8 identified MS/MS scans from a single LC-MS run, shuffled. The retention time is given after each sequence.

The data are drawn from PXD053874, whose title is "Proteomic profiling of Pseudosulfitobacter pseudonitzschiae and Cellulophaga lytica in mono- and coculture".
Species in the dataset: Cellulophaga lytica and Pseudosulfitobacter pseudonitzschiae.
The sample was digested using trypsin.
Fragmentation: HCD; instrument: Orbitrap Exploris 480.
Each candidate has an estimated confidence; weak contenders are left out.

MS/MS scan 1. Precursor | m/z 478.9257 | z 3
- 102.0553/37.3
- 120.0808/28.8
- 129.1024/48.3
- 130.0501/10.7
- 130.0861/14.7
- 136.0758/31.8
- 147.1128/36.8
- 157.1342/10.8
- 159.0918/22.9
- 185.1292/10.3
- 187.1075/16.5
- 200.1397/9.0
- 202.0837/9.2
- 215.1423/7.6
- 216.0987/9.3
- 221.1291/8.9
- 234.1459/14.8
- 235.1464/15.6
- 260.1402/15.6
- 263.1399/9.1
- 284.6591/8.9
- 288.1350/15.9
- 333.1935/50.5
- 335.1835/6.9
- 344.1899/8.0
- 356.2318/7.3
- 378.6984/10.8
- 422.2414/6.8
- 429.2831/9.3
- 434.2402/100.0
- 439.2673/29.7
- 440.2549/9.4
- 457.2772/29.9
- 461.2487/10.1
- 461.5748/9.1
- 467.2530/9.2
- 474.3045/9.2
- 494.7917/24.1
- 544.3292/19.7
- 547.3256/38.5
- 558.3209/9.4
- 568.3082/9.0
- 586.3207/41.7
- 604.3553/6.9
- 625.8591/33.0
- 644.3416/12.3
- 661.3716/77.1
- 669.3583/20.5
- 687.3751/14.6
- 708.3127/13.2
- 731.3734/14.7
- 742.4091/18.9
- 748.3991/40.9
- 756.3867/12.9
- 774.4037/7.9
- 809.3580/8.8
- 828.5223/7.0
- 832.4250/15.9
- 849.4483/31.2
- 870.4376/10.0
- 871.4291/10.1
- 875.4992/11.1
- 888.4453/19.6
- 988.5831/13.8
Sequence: KINTETSNITWK (firm, 99%)
Interpreted peaks: 147.1128 [y1]; 333.1935 [y2]; 434.2402 [y3]; 547.3256 [y4]; 661.3716 [y5]; 748.3991 [y6]; 849.4483 [y7]; 356.2318 [b3]; 457.2772 [b4]; 586.3207 [b5]; 687.3751 [b6]; 344.1899 [b6^2]; 774.4037 [b7]; 888.4453 [b8]; 129.1024 [y1-H2O]; 130.0861 [y1-NH3]; 644.3416 [y5-NH3]; 731.3734 [y6-NH3]; 832.4250 [y7-NH3]; 439.2673 [b4-H2O]; 440.2549 [b4-NH3]; 568.3082 [b5-H2O]; 284.6591 [b5-H2O^2]; 669.3583 [b6-H2O]; 335.1835 [b6-H2O^2]; 756.3867 [b7-H2O]; 378.6984 [b7-H2O^2]; 870.4376 [b8-H2O]; 871.4291 [b8-NH3]; 429.2831 [a4]; 202.0837 [SN internal]; 216.0987 [NT internal]; 260.1402 [TW-CO internal]; 288.1350 [TW internal]; 102.0553 [imm. E]; 159.0918 [imm. W]
RT: 19.7 min

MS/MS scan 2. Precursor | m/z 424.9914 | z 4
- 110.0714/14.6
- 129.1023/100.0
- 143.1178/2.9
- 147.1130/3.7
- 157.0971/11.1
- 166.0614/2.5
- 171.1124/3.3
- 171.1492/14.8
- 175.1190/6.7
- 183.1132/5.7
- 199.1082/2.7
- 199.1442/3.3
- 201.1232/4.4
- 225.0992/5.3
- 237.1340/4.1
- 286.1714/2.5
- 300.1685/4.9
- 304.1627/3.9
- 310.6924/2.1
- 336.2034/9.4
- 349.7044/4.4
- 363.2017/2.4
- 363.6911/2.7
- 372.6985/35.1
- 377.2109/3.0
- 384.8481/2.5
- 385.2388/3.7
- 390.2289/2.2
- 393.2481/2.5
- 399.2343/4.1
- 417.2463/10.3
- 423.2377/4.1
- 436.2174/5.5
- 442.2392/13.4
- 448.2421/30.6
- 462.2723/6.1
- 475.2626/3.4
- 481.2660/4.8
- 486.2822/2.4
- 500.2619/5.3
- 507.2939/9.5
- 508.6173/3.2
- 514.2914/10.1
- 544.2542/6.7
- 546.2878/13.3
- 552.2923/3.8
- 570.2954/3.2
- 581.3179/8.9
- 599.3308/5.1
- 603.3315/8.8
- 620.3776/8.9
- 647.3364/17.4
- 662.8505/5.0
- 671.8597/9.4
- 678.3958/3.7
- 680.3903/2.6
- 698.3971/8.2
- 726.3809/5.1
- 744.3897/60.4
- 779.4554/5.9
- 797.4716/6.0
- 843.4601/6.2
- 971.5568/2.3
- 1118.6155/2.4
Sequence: GVVVHSFKVPTELER (firm, 99%)
Interpreted peaks: 175.1190 [y1]; 304.1627 [y2]; 417.2463 [y3]; 546.2878 [y4]; 647.3364 [y5]; 744.3897 [y6]; 372.6985 [y6^2]; 843.4601 [y7]; 971.5568 [y8]; 486.2822 [y8^2]; 1118.6155 [y9]; 603.3315 [y10^2]; 671.8597 [y11^2]; 448.2421 [y11^3]; 481.2660 [y12^3]; 514.2914 [y13^3]; 157.0971 [b2]; 399.2343 [y3-H2O]; 363.6911 [y6-H2O^2]; 662.8505 [y11-H2O^2]; 129.1023 [a2]; 171.1124 [PT-CO internal]; 171.1492 [VV-CO internal]; 199.1082 [PT internal]; 199.1442 [VV internal]; 225.0992 [HS internal]; 237.1340 [VH internal]; 336.2034 [VVH internal]; 363.2017 [SFK internal]; 423.2377 [VVHS internal]; 462.2723 [SFKV internal]; 500.2619 [HSFK internal]; 110.0714 [imm. H]
RT: 25.6 min

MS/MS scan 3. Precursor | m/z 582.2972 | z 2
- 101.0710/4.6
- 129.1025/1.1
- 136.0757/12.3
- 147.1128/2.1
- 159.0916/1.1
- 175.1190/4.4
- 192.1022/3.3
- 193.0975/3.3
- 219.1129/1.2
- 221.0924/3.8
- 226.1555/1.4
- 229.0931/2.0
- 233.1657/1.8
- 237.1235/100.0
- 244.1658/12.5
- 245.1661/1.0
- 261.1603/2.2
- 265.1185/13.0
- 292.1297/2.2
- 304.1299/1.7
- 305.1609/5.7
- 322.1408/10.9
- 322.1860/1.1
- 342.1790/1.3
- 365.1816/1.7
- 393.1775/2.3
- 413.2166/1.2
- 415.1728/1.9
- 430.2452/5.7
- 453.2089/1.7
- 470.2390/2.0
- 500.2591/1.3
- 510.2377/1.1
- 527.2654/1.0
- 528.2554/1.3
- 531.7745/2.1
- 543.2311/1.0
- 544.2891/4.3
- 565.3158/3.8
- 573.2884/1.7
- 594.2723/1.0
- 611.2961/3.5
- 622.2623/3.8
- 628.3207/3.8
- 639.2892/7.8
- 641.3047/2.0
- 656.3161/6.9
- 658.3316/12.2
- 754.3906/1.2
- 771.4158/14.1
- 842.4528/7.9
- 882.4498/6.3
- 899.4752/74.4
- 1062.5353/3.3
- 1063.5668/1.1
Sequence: TYGALNNWPK (firm, 99%)
Interpreted peaks: 147.1128 [y1]; 244.1658 [y2]; 430.2452 [y3]; 544.2891 [y4]; 658.3316 [y5]; 771.4158 [y6]; 842.4528 [y7]; 899.4752 [y8]; 1062.5353 [y9]; 531.7745 [y9^2]; 265.1185 [b2]; 322.1408 [b3]; 393.1775 [b4]; 129.1025 [y1-H2O]; 226.1555 [y2-H2O]; 413.2166 [y3-NH3]; 527.2654 [y4-NH3]; 641.3047 [y5-NH3]; 754.3906 [y6-NH3]; 882.4498 [y8-NH3]; 304.1299 [b3-H2O]; 237.1235 [a2]; 365.1816 [a4]; 573.2884 [precursor-H2O^2]; 193.0975 [YG-CO internal]; 221.0924 [YG internal]; 229.0931 [NN internal]; 292.1297 [YGA internal]; 342.1790 [LNN internal]; 415.1728 [NNW internal]; 528.2554 [LNNW internal]; 136.0757 [imm. Y]; 159.0916 [imm. W]
RT: 27.3 min

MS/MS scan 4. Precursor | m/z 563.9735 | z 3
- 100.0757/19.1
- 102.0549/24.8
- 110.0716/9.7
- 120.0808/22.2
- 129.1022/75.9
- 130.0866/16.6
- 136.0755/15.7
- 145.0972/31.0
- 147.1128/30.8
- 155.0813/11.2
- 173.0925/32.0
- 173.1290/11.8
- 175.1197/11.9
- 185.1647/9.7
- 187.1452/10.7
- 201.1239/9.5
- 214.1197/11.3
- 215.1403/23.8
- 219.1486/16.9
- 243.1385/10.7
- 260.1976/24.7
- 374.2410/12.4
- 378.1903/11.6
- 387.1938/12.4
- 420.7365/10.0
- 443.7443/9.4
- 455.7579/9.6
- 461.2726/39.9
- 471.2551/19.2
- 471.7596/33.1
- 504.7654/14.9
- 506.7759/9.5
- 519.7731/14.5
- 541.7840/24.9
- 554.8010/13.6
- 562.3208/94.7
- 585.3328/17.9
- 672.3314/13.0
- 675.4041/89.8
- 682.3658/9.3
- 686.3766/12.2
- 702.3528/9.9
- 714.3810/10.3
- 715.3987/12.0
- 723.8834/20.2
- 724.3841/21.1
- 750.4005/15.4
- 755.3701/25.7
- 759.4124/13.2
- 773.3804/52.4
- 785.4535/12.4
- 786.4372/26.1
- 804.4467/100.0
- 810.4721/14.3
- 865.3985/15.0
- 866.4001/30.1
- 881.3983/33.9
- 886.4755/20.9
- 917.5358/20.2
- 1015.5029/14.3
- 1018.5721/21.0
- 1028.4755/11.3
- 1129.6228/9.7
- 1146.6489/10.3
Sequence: ATENKQTLELTSNLK (firm, 99%)
Interpreted peaks: 147.1128 [y1]; 260.1976 [y2]; 374.2410 [y3]; 461.2726 [y4]; 562.3208 [y5]; 675.4041 [y6]; 804.4467 [y7]; 917.5358 [y8]; 1018.5721 [y9]; 1146.6489 [y10]; 759.4124 [y13^2]; 173.0925 [b2]; 672.3314 [b6]; 773.3804 [b7]; 387.1938 [b7^2]; 1015.5029 [b9]; 129.1022 [y1-H2O]; 130.0866 [y1-NH3]; 786.4372 [y7-H2O]; 1129.6228 [y10-NH3]; 686.3766 [y12-NH3^2]; 155.0813 [b2-H2O]; 755.3701 [b7-H2O]; 378.1903 [b7-H2O^2]; 145.0972 [a2]; 187.1452 [TL-CO internal]; 215.1403 [TL internal]; 102.0549 [imm. E]
RT: 21.1 min

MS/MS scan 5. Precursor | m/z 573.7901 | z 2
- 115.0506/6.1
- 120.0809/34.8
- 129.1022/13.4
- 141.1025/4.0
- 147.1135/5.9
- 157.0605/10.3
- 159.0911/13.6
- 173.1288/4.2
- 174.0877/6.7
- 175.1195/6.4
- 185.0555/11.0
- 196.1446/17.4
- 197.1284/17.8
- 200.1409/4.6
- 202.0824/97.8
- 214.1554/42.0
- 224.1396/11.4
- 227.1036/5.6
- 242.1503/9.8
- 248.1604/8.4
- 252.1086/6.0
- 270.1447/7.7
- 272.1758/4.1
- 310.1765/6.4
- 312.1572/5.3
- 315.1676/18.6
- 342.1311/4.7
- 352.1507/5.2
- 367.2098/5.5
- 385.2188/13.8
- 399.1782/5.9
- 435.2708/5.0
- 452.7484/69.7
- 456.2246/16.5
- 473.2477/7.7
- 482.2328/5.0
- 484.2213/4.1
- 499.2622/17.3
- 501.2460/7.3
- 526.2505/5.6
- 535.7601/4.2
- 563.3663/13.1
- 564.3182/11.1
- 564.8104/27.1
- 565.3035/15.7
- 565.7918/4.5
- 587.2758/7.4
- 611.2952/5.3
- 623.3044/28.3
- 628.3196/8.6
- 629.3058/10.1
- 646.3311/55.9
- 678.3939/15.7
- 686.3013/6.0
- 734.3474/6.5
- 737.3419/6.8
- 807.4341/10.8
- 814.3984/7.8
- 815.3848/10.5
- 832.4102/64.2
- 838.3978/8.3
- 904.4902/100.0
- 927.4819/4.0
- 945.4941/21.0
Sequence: SNLWFNHTK (firm, 99%)
Interpreted peaks: 147.1135 [y1]; 248.1604 [y2]; 385.2188 [y3]; 499.2622 [y4]; 646.3311 [y5]; 832.4102 [y6]; 945.4941 [y7]; 473.2477 [y7^2]; 202.0824 [b2]; 315.1676 [b3]; 501.2460 [b4]; 129.1022 [y1-H2O]; 367.2098 [y3-H2O]; 482.2328 [y4-NH3]; 628.3196 [y5-H2O]; 629.3058 [y5-NH3]; 814.3984 [y6-H2O]; 815.3848 [y6-NH3]; 927.4819 [y7-H2O]; 185.0555 [b2-NH3]; 484.2213 [b4-NH3]; 174.0877 [a2]; 252.1086 [NH internal]; 399.1782 [FNH internal]; 120.0809 [imm. F]; 159.0911 [imm. W]
Likely co-fragmented peptide: QLPEDKFLR [z=2] - 175.1195 [y1]; 242.1503 [b2]; 435.2708 [y3]; 563.3663 [y4]; 678.3939 [y5]; 807.4341 [y6]; 904.4902 [y7]
RT: 23.0 min

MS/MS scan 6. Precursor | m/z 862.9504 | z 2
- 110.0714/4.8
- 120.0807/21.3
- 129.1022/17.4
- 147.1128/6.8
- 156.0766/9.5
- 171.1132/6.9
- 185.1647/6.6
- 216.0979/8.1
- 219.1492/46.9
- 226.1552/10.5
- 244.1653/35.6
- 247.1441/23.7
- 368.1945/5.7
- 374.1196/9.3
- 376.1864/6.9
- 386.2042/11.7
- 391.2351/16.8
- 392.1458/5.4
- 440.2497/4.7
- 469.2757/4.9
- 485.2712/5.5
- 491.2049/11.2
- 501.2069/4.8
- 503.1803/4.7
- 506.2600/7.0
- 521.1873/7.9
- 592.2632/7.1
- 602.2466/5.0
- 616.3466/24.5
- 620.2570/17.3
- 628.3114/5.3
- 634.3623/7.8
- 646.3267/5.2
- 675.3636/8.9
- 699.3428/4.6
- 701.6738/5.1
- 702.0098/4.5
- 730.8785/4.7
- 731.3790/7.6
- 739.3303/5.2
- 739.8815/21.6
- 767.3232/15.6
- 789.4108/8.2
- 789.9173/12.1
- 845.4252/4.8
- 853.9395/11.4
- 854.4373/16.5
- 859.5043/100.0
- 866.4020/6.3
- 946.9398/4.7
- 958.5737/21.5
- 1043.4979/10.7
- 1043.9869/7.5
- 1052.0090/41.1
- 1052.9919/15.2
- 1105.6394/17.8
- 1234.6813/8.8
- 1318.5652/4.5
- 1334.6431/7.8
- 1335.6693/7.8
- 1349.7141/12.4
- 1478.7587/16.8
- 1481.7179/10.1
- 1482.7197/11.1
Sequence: FVEDEFVPKKDFPK (firm, 99%)
Interpreted peaks: 147.1128 [y1]; 244.1653 [y2]; 391.2351 [y3]; 506.2600 [y4]; 634.3623 [y5]; 859.5043 [y7]; 958.5737 [y8]; 1105.6394 [y9]; 1234.6813 [y10]; 1349.7141 [y11]; 675.3636 [y11^2]; 1478.7587 [y12]; 739.8815 [y12^2]; 789.4108 [y13^2]; 247.1441 [b2]; 376.1864 [b3]; 620.2570 [b5]; 767.3232 [b6]; 866.4020 [b7]; 1481.7179 [b12]; 129.1022 [y1-H2O]; 226.1552 [y2-H2O]; 616.3466 [y5-H2O]; 730.8785 [y12-H2O^2]; 602.2466 [b5-H2O]; 219.1492 [a2]; 592.2632 [a5]; 739.3303 [a6]; 853.9395 [precursor-H2O^2]; 854.4373 [precursor-NH3^2]; 374.1196 [EDE internal]; 392.1458 [DEF internal]; 469.2757 [PKKD internal]; 521.1873 [EDEF internal]; 120.0807 [imm. F]; 731.3790 [y12-H2O^2+i]; 789.9173 [y13^2+i]; 1482.7197 [b12+i]
RT: 26.0 min

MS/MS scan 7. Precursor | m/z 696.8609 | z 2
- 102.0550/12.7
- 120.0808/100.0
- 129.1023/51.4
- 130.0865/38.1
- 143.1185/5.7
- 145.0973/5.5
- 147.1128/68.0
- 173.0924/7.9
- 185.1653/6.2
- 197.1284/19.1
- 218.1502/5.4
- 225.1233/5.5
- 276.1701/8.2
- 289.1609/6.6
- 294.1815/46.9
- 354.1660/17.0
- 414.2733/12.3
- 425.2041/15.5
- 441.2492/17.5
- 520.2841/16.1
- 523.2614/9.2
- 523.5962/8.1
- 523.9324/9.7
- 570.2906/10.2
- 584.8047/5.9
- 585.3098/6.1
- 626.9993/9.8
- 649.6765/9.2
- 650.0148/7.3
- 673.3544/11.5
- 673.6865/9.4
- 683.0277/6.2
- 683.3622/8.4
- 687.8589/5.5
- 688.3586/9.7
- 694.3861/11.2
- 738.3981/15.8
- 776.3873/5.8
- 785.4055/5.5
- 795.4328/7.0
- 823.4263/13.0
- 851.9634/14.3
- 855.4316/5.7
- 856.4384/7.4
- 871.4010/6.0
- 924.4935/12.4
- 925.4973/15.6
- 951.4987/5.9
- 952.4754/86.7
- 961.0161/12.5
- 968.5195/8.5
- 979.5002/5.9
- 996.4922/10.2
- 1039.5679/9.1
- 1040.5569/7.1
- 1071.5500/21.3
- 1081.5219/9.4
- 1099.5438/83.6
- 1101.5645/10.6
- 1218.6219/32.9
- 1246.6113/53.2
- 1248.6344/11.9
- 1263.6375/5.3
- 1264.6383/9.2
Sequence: [-17.0265]-QIEALREEFFK (firm, 99%)
Interpreted peaks: 147.1128 [y1]; 294.1815 [y2]; 441.2492 [y3]; 570.2906 [y4]; 855.4316 [y6]; 968.5195 [y7]; 1039.5679 [y8]; 520.2841 [y8^2]; 584.8047 [y9^2]; 225.1233 [b2]; 354.1660 [b3]; 425.2041 [b4]; 694.3861 [b6]; 823.4263 [b7]; 952.4754 [b8]; 1099.5438 [b9]; 1246.6113 [b10]; 129.1023 [y1-H2O]; 130.0865 [y1-NH3]; 276.1701 [y2-H2O]; 951.4987 [y7-NH3]; 1081.5219 [b9-H2O]; 197.1284 [a2]; 795.4328 [a7]; 1071.5500 [a9]; 1218.6219 [a10]; 687.8589 [precursor-H2O^2]; 102.0550 [imm. E]; 120.0808 [imm. F]; 585.3098 [y9^2+i]
RT: 43.3 min

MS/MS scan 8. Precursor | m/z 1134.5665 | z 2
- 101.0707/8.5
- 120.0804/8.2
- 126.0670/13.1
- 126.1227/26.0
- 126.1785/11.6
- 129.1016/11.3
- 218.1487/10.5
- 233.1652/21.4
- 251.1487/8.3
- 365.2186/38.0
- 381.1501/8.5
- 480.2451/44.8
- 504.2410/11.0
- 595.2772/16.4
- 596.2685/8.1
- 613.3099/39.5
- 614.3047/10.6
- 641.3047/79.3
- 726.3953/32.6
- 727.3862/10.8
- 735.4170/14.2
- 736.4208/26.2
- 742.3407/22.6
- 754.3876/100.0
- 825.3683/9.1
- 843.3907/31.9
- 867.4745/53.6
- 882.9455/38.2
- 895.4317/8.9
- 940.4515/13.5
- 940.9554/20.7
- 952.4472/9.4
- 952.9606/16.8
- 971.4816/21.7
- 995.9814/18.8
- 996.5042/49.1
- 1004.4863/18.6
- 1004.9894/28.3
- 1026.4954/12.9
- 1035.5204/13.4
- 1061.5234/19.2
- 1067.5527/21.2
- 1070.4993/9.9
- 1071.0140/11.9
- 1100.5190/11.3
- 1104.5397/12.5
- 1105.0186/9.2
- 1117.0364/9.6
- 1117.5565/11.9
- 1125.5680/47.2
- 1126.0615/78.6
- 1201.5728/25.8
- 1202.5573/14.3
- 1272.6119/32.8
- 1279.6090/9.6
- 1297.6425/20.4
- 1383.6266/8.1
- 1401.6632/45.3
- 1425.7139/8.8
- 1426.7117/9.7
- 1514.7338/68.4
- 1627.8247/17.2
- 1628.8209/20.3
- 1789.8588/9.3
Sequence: FIQDHIIEATEKTFDDFAK (firm, 99%)
Interpreted peaks: 218.1487 [y2]; 365.2186 [y3]; 480.2451 [y4]; 595.2772 [y5]; 742.3407 [y6]; 843.3907 [y7]; 971.4816 [y8]; 1100.5190 [y9]; 1201.5728 [y10]; 1272.6119 [y11]; 1401.6632 [y12]; 1514.7338 [y13]; 1627.8247 [y14]; 882.9455 [y15^2]; 940.4515 [y16^2]; 1004.4863 [y17^2]; 504.2410 [b4]; 641.3047 [b5]; 754.3876 [b6]; 867.4745 [b7]; 996.5042 [b8]; 1067.5527 [b9]; 1297.6425 [b11]; 952.4472 [b16^2]; 1061.5234 [b18^2]; 129.1016 [y1-H2O]; 825.3683 [y7-H2O]; 1383.6266 [y12-H2O]; 995.9814 [y17-NH3^2]; 233.1652 [a2]; 613.3099 [a5]; 726.3953 [a6]; 1125.5680 [precursor-H2O^2]; 1126.0615 [precursor-NH3^2]; 251.1487 [HI internal]; 381.1501 [QDH internal]; 101.0707 [imm. Q]; 120.0804 [imm. F]; 940.9554 [y16^2+i]; 1004.9894 [y17^2+i]; 1628.8209 [y14+i]
RT: 40.7 min